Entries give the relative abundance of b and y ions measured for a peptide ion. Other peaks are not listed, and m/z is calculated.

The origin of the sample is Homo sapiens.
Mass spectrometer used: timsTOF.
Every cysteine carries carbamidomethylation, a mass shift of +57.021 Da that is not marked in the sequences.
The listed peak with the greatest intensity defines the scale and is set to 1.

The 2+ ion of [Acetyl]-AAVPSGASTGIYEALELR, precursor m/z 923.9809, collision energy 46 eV
-----
picco 417.246 int. 0.29 <y(3)>
picco 530.330 int. 0.50 <y(4)>
picco 601.367 int. 1.00 <y(5)>
picco 730.409 int. 0.66 <y(6)>
picco 893.473 int. 0.07 <y(7)>
picco 1006.557 int. 0.53 <y(8)>
picco 1063.578 int. 0.25 <y(9)>
picco 1164.626 int. 0.48 <y(10)>
picco 1251.658 int. 0.35 <y(11)>
picco 1322.695 int. 0.17 <y(12)>
picco 1379.717 int. 0.21 <y(13)>
picco 1563.801 int. 0.19 <y(15)>
-----

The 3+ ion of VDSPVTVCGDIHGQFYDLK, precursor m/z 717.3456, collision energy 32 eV
-----
picco 302.135 int. 0.34 <b(3)>
picco 375.224 int. 0.25 <y(3)>
picco 399.187 int. 0.63 <b(4)>
picco 498.256 int. 0.60 <b(5)>
picco 504.251 int. 0.26 <y(8) 2+>
picco 560.793 int. 0.67 <y(9) 2+>
picco 599.304 int. 0.36 <b(6)>
picco 618.306 int. 0.61 <y(10) 2+>
picco 646.817 int. 0.60 <y(11) 2+>
picco 685.356 int. 0.28 <y(5)>
picco 698.372 int. 0.12 <b(7)>
picco 726.832 int. 1.00 <y(12) 2+>
picco 776.367 int. 0.59 <y(13) 2+>
picco 826.891 int. 0.51 <y(14) 2+>
picco 858.403 int. 0.64 <b(8)>
picco 870.436 int. 0.28 <y(7)>
picco 876.425 int. 0.72 <y(15) 2+>
picco 924.951 int. 0.47 <y(16) 2+>
picco 968.467 int. 0.38 <y(17) 2+>
picco 1007.495 int. 0.21 <y(8)>
picco 1025.981 int. 0.43 <y(18) 2+>
picco 1120.579 int. 0.21 <y(9)>
picco 1292.627 int. 0.10 <y(11)>
picco 1452.658 int. 0.34 <y(12)>
-----

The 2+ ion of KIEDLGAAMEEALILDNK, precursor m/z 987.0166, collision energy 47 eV
-----
picco 261.156 int. 0.89 <y(2)>
picco 371.229 int. 0.10 <b(3)>
picco 376.183 int. 0.12 <y(3)>
picco 486.256 int. 0.25 <b(4)>
picco 489.267 int. 0.50 <y(4)>
picco 599.340 int. 1.00 <b(5)>
picco 602.351 int. 0.45 <y(5)>
picco 656.361 int. 0.80 <b(6)>
picco 715.435 int. 0.54 <y(6)>
picco 727.398 int. 0.66 <b(7)>
picco 786.472 int. 0.26 <y(7)>
picco 798.436 int. 0.42 <b(8)>
picco 915.515 int. 0.38 <y(8)>
picco 929.476 int. 0.62 <b(9)>
picco 1044.557 int. 0.52 <y(9)>
picco 1058.519 int. 0.32 <b(10)>
picco 1175.598 int. 0.36 <y(10)>
picco 1187.561 int. 0.35 <b(11)>
picco 1246.635 int. 0.38 <y(11)>
picco 1374.693 int. 0.24 <y(13)>
picco 1487.777 int. 0.36 <y(14)>
-----

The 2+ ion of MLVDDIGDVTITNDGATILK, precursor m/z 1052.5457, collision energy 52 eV
-----
picco 245.132 int. 0.23 <b(2)>
picco 260.197 int. 0.25 <y(2)>
picco 344.200 int. 0.33 <b(3)>
picco 373.281 int. 0.32 <y(3)>
picco 459.227 int. 0.57 <b(4)>
picco 474.329 int. 0.36 <y(4)>
picco 545.366 int. 0.45 <y(5)>
picco 574.254 int. 0.80 <b(5)>
picco 602.387 int. 0.15 <y(6)>
picco 687.338 int. 0.87 <b(6)>
picco 717.414 int. 0.32 <y(7)>
picco 744.360 int. 0.10 <b(7)>
picco 831.457 int. 0.04 <y(8)>
picco 859.387 int. 0.33 <b(8)>
picco 932.505 int. 1.00 <y(9)>
picco 958.455 int. 0.08 <b(9)>
picco 1045.589 int. 0.35 <y(10)>
picco 1059.503 int. 0.22 <b(10)>
picco 1146.636 int. 0.41 <y(11)>
picco 1245.705 int. 0.29 <y(12)>
picco 1273.634 int. 0.10 <b(12)>
picco 1360.732 int. 0.25 <y(13)>
picco 1417.753 int. 0.12 <y(14)>
picco 1502.704 int. 0.04 <b(14)>
picco 1530.837 int. 0.16 <y(15)>
picco 1645.864 int. 0.24 <y(16)>
-----

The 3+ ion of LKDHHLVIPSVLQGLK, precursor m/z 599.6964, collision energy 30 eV
-----
picco 317.218 int. 0.29 <y(3)>
picco 357.213 int. 0.14 <b(3)>
picco 372.711 int. 0.45 <b(6) 2+>
picco 421.261 int. 0.43 <y(8) 2+>
picco 422.245 int. 0.47 <b(7) 2+>
picco 445.277 int. 0.35 <y(4)>
picco 478.787 int. 1.00 <b(8) 2+>
picco 494.272 int. 0.28 <b(4)>
picco 558.361 int. 0.24 <y(5)>
picco 631.331 int. 0.21 <b(5)>
picco 657.429 int. 0.36 <y(6)>
picco 720.938 int. 0.34 <y(13) 2+>
picco 744.415 int. 0.44 <b(6)>
picco 744.461 int. 0.59 <y(7)>
picco 778.451 int. 0.78 <y(14) 2+>
picco 841.514 int. 0.60 <y(8)>
picco 842.499 int. 0.34 <y(15) 2+>
picco 843.484 int. 0.65 <b(7)>
picco 954.598 int. 0.20 <y(9)>
picco 956.568 int. 0.34 <b(8)>
picco 1053.667 int. 0.38 <y(10)>
-----

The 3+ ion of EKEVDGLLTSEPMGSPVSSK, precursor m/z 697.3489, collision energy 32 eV
-----
picco 387.187 int. 0.94 <b(3)>
picco 420.245 int. 0.34 <y(4)>
picco 442.740 int. 0.06 <b(8) 2+>
picco 445.226 int. 1.00 <y(9) 2+>
picco 486.256 int. 0.38 <b(4)>
picco 493.264 int. 0.65 <b(9) 2+>
picco 517.298 int. 0.17 <y(5)>
picco 603.787 int. 0.45 <y(12) 2+>
picco 604.330 int. 0.38 <y(6)>
picco 658.304 int. 0.54 <b(6)>
picco 661.352 int. 0.21 <y(7)>
picco 715.348 int. 0.41 <b(13) 2+>
picco 771.388 int. 0.47 <b(7)>
picco 792.392 int. 0.39 <y(8)>
picco 884.472 int. 0.33 <b(8)>
picco 889.445 int. 0.58 <y(9)>
picco 980.998 int. 0.55 <y(19) 2+>
picco 985.520 int. 0.27 <b(9)>
picco 1018.487 int. 0.70 <y(10)>
picco 1072.552 int. 0.19 <b(10)>
picco 1105.519 int. 0.14 <y(11)>
picco 1201.595 int. 0.17 <b(11)>
-----

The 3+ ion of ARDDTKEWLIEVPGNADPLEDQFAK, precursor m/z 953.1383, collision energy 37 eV
-----
picco 558.278 int. 0.48 <b(9) 2+>
picco 614.820 int. 1.00 <b(10) 2+>
picco 679.341 int. 0.40 <b(11) 2+>
picco 687.342 int. 0.07 <b(6)>
picco 728.875 int. 0.91 <b(12) 2+>
picco 777.402 int. 0.39 <b(13) 2+>
picco 816.385 int. 0.28 <b(7)>
picco 947.483 int. 0.55 <y(8)>
picco 1062.510 int. 0.19 <y(9)>
picco 1401.664 int. 0.32 <y(13)>
picco 1629.776 int. 0.51 <y(15)>
-----

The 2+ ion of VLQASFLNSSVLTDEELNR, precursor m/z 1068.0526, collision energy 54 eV
-----
picco 341.218 int. 1.00 <b(3)>
picco 412.255 int. 0.54 <b(4)>
picco 499.287 int. 0.23 <b(5)>
picco 531.289 int. 0.56 <y(4)>
picco 646.356 int. 0.21 <b(6)>
picco 660.331 int. 0.39 <y(5)>
picco 759.440 int. 0.33 <b(7)>
picco 775.358 int. 0.16 <y(6)>
picco 873.483 int. 0.80 <b(8)>
picco 876.406 int. 0.38 <y(7)>
picco 960.515 int. 0.75 <b(9)>
picco 989.490 int. 0.70 <y(8)>
picco 1047.547 int. 0.50 <b(10)>
picco 1088.558 int. 0.19 <y(9)>
picco 1262.622 int. 0.29 <y(11)>
picco 1376.665 int. 0.25 <y(12)>
picco 1636.818 int. 0.06 <y(14)>
-----

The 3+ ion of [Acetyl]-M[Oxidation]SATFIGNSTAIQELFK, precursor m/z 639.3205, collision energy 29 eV
-----
picco 294.181 int. 0.35 <y(2)>
picco 332.687 int. 0.35 <y(5) 2+>
picco 389.229 int. 0.47 <y(6) 2+>
picco 407.265 int. 0.30 <y(3)>
picco 424.747 int. 0.60 <y(7) 2+>
picco 475.271 int. 0.37 <y(8) 2+>
picco 518.787 int. 0.47 <y(9) 2+>
picco 536.308 int. 0.41 <y(4)>
picco 604.320 int. 0.17 <y(11) 2+>
picco 664.366 int. 0.75 <y(5)>
picco 777.451 int. 0.79 <y(6)>
picco 848.488 int. 1.00 <y(7)>
picco 949.535 int. 0.27 <y(8)>
picco 1036.567 int. 0.23 <y(9)>
-----

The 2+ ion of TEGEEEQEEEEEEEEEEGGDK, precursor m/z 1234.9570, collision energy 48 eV
-----
picco 376.183 int. 1.00 <y(4)>
picco 417.162 int. 0.79 <b(4)>
picco 634.268 int. 0.44 <y(6)>
picco 675.247 int. 0.12 <b(6)>
picco 763.310 int. 0.49 <y(7)>
picco 803.305 int. 0.59 <b(7)>
picco 932.348 int. 0.42 <b(8)>
picco 1190.433 int. 0.21 <b(10)>
picco 1279.481 int. 0.57 <y(11)>
-----

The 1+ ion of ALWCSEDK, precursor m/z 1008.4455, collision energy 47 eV
-----
picco 478.214 int. 0.33 <y(4)>
picco 638.245 int. 1.00 <y(5)>
picco 824.324 int. 0.45 <y(6)>
picco 862.340 int. 0.22 <b(7)>
picco 937.408 int. 0.89 <y(7)>
-----

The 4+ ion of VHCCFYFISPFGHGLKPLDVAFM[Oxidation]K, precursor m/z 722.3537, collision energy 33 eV
-----
picco 434.167 int. 0.62 <b(6) 2+>
picco 441.217 int. 0.59 <y(3)>
picco 507.702 int. 0.69 <b(7) 2+>
picco 557.196 int. 0.29 <b(4)>
picco 611.322 int. 0.49 <y(5)>
picco 686.376 int. 0.42 <y(12) 2+>
picco 704.264 int. 0.38 <b(5)>
picco 714.887 int. 0.73 <y(13) 2+>
picco 726.349 int. 0.31 <y(6)>
picco 788.421 int. 0.71 <y(14) 2+>
picco 836.948 int. 1.00 <y(15) 2+>
picco 867.328 int. 0.56 <b(6)>
picco 880.464 int. 0.45 <y(16) 2+>
picco 936.486 int. 0.08 <y(8)>
picco 1010.540 int. 0.62 <y(18) 2+>
picco 1014.396 int. 0.49 <b(7)>
picco 1092.072 int. 0.41 <y(19) 2+>
picco 1127.480 int. 0.32 <b(8)>
-----

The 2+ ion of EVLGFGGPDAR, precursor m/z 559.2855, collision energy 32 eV
-----
picco 229.118 int. 0.35 <b(2)>
picco 458.236 int. 0.43 <y(4)>
picco 515.257 int. 0.30 <y(5)>
picco 572.279 int. 0.91 <y(6)>
picco 719.347 int. 0.90 <y(7)>
picco 776.369 int. 0.66 <y(8)>
picco 872.415 int. 0.07 <b(9)>
picco 889.453 int. 1.00 <y(9)>
-----

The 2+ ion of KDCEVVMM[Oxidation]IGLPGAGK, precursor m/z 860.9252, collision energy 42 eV
-----
picco 332.193 int. 0.23 <y(4)>
picco 429.246 int. 0.40 <y(5)>
picco 533.202 int. 0.19 <b(4)>
picco 542.330 int. 0.33 <y(6)>
picco 599.351 int. 1.00 <y(7)>
picco 632.271 int. 0.23 <b(5)>
picco 712.435 int. 0.30 <y(8)>
picco 731.339 int. 0.68 <b(6)>
picco 859.471 int. 0.40 <y(9)>
picco 862.380 int. 0.34 <b(7)>
picco 990.511 int. 0.04 <y(10)>
picco 1009.415 int. 0.29 <b(8)>
picco 1122.499 int. 0.29 <b(9)>
picco 1179.521 int. 0.24 <b(10)>
picco 1188.648 int. 0.43 <y(12)>
picco 1292.605 int. 0.25 <b(11)>
picco 1317.691 int. 0.11 <y(13)>
picco 1477.721 int. 0.21 <y(14)>
-----